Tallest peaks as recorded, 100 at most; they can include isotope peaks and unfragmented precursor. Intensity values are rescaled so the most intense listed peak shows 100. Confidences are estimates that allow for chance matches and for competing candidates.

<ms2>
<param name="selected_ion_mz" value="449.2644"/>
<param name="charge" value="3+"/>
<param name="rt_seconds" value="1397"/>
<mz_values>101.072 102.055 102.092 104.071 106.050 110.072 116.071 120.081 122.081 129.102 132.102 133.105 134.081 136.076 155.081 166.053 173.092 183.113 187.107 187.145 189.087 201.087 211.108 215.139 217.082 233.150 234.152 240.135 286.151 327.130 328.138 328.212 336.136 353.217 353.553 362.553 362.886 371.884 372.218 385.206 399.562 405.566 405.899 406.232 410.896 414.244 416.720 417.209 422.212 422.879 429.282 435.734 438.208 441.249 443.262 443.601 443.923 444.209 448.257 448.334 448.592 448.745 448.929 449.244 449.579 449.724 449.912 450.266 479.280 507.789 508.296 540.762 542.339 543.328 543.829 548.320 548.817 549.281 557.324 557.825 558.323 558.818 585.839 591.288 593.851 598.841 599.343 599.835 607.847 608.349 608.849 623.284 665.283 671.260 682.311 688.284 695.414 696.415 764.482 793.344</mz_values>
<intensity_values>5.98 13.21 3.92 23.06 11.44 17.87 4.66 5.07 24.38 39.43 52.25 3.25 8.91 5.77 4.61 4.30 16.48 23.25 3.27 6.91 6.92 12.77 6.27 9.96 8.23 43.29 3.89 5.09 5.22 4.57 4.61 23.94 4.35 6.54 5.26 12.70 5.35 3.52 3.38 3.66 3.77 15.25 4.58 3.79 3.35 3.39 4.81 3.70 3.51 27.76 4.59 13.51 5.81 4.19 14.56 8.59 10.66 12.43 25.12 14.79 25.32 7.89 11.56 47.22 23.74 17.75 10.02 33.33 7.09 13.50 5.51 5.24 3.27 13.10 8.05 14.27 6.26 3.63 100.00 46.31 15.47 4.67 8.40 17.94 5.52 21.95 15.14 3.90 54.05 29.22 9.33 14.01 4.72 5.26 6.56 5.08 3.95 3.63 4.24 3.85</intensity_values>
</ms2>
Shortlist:
1. REKKKATDGVTL (99%)
Modified residues: none
Elemental formula: C57H104N18O19
Precursor mass error: -0.8 ppm
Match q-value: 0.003
Source protein: Protein kinase C and casein kinase substrate in neurons protein 2 (PACSIN2, Q9UNF0)
Taxon: Homo sapiens
Peaks accounted for: 102.055 (E immonium), 132.102 (y1), 133.105 (y1 M+1), 215.139 (y2-H2O), 233.150 (y2), 234.152 (y2 M+1), 286.151 (b2), 414.244 (b3), 429.282 (internal KKAT), 443.262 (precursor-H2O 3+), 479.280 (b8 2+), 507.789 (b9 2+), 542.339 (b4), 548.320 (b10-H2O 2+), 548.817 (b10-H2O 2+ M+1), 557.324 (b10 2+), 557.825 (b10 2+ M+1), 558.323 (b10 2+ M+2), 598.841 (b11-H2O 2+), 599.343 (b11-H2O 2+ M+1), 607.847 (b11 2+), 608.349 (b11 2+ M+1), 608.849 (b11 2+ M+2)

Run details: The sample is from Homo sapiens. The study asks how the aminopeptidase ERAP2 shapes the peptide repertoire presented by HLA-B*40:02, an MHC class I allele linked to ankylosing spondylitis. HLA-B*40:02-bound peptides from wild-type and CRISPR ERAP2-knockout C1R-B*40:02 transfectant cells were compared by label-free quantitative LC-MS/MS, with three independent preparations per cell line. Conditions of this sample: strain: HMy2.C1R transfected with HLA-B*40:02; material: B lymphoblastoid cells; extract: HLA class I-bound peptides (W6/32 immunoaffinity, acid elution). Enzyme field: none; sample not digested. The measurements used Q Exactive as the mass spectrometer and HCD for fragmentation.